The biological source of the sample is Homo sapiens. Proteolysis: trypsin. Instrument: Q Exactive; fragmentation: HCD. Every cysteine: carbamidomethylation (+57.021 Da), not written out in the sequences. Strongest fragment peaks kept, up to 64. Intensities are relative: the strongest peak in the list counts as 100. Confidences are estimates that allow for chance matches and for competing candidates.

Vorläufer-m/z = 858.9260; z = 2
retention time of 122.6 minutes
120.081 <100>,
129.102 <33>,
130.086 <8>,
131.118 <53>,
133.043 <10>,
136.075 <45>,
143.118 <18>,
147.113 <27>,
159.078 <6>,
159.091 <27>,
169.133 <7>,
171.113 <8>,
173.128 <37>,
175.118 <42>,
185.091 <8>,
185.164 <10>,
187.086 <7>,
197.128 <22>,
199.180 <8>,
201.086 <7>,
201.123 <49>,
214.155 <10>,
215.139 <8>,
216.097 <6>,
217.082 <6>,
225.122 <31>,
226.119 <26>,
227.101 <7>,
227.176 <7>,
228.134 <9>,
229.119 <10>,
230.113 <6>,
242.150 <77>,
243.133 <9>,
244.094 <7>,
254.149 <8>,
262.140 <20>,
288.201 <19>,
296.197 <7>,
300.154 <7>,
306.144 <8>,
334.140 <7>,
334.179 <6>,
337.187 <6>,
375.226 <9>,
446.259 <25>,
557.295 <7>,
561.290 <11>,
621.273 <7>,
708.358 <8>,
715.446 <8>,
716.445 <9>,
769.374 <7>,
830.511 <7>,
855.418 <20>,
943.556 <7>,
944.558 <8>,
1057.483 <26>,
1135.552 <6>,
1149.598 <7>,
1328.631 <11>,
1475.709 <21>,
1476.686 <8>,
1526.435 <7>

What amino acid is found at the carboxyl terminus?
That is lysine (K).

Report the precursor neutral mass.
It comes to 1715.837 Da, via (m/z − 1.00728) × 2.

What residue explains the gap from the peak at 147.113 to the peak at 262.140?
The interval measures 115.027 and matches aspartate (D), residue mass 115.027.

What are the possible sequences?
IQFGTLSDFFDALDK
Certainty: high

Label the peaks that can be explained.
F immonium 120.08
b2 242.15
y1-H2O 129.10
b2-NH3 225.12
y1 147.11
y9 1057.48
y4 446.26
y13 1475.71
y7 855.42
y2 262.14
y5 561.29
y12 1328.63
a2 214.16
y3 375.23
y6 708.36
int FGT 306.14
y1-NH3 130.09
int DAL 300.15
int FDA 334.14